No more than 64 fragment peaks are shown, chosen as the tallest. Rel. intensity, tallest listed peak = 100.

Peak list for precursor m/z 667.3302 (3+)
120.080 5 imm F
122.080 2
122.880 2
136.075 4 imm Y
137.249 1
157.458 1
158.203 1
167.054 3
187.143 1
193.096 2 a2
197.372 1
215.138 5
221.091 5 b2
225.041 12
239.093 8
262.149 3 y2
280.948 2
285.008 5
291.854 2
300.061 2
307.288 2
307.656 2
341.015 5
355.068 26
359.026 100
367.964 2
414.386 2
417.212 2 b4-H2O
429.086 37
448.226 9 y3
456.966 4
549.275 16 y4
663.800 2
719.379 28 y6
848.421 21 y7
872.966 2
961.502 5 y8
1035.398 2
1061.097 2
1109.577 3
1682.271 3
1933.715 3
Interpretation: GYITAQEEFLEGITWSR (90%)
Modifications: none | Formula: C91H134N22O29 | Calculated mass: 1998.9687 Da | Mass error: +0.0 ppm | Bonds covered: 7 of 16 | Neutral mass: 1998.969 Da | Residues whose order the peaks leave open: G1-Y2, I3-F9, G12-I13, S16-R17

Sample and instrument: The biological material was derived from Arabidopsis thaliana. Sample conditions: strain: Col-0; extract: anti-YFP co-immunoprecipitate. Proteins were digested with trypsin. These spectra were measured on Q Exactive. Peaks come from MaxQuant's processed lists, in which most multiply charged fragments are given as 1+.